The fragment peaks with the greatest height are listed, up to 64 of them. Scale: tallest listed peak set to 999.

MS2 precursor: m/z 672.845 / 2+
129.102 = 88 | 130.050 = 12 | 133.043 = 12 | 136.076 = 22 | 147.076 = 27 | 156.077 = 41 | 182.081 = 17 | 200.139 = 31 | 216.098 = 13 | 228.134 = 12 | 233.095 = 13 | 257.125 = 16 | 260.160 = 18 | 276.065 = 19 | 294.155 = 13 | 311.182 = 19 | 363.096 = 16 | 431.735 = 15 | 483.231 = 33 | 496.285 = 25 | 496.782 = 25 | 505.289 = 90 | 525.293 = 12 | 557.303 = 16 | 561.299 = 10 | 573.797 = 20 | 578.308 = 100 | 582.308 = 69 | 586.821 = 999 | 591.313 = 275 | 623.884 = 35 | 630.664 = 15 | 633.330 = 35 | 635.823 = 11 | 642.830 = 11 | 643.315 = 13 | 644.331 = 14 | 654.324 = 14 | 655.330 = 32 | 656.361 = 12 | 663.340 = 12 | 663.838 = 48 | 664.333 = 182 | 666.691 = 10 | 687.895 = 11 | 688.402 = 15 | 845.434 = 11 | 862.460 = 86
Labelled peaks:
mz,ion
182.081,y1 +Y
862.460,y7
431.735,y7^2+
586.821,y10^2+ +GPR
644.331,y11^2+ +D
483.231,b5
582.308,b11^2+
845.434,y7-NH3
578.308,y10-NH3^2+
635.823,y11-NH3^2+
573.797,b11-NH3^2+
663.838,precursor-H2O^2+
664.333,precursor-NH3^2+
311.182,int. GPR
136.076,imm Y
Assignment: GDGPRPPKMARY
Estimated probability: 0.90
Modified residues: none
Elemental formula: C58H93N19O16S
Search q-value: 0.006
Protein's organism: Homo sapiens
Neutral mass: 1343.675 Da

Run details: Sample species: Homo sapiens. Sample details: strain: HEK 293T; extract: chymotrypsin digest. The proteins were cleaved with chymotrypsin. How were the spectra acquired? On Q Exactive, using HCD.